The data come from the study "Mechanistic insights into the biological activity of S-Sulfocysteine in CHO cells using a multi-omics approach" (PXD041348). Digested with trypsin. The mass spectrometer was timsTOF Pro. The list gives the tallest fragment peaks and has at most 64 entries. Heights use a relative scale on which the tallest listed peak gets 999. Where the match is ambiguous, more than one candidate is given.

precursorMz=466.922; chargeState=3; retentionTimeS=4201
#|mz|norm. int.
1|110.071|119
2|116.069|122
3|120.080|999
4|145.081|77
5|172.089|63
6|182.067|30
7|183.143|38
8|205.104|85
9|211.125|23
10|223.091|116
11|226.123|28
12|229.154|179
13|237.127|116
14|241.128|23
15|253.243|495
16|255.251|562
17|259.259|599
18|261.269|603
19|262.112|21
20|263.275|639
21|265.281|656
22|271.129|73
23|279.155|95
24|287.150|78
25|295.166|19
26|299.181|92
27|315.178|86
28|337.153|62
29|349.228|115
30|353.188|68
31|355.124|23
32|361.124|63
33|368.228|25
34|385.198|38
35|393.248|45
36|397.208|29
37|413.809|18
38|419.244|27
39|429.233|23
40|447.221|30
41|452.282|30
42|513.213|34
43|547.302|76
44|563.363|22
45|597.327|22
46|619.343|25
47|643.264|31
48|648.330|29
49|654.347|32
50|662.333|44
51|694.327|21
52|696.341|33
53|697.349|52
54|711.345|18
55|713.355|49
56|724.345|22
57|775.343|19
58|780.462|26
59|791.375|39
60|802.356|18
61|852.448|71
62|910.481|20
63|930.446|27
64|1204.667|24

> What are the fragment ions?
419.24 [y3], 547.30 [y4], 662.33 [y5], 791.38 [y6], 452.28 [b1], 852.45 [b4], 930.45 [y7-NH3], 120.08 [immonium F]

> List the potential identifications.
[TMTpro]-FREDQIMR (98%)

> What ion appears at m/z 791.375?
The peak at m/z 791.375 is assigned to y6, which represents the last 6 residues (EDQIMR), charge 1+.

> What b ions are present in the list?
b1 and b4.